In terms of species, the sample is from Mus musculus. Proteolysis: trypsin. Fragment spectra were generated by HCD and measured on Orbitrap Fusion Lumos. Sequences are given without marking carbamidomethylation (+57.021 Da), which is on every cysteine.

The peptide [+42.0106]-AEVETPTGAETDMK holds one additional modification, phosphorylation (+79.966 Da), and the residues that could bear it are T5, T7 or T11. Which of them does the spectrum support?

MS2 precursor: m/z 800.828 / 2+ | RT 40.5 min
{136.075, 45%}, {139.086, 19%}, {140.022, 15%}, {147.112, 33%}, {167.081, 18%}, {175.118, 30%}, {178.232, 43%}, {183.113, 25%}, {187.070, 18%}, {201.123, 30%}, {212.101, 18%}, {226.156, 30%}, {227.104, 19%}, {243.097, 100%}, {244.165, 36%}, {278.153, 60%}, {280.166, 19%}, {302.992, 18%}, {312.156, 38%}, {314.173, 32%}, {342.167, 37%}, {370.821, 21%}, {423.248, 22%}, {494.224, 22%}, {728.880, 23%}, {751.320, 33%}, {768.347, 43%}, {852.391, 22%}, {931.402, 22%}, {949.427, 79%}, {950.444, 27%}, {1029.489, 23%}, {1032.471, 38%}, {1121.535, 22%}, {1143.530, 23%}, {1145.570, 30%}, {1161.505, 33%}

The answer is T5, corresponding to [+42.0106]-AEVET[+79.9663]PTGAETDMK. A modification at T5 accounts for y8 at 852.391 and y9 at 949.427, whereas one at T7 does not. y7 at 751.320, y8 at 852.391 and y9 at 949.427 will fit T5 but will not fit T11.

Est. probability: 99%
Fragment annotation: y1 = 147.112 | y2 = 278.153 | y4 = 494.224 | y7 = 751.320 | y8 = 852.391 | y9 = 949.427 | b2 = 243.097 | b3 = 342.167 | y9-H2O = 931.402 | y10-H3PO4 = 1032.471 | y11-H3PO4 = 1161.505 | a3 = 314.173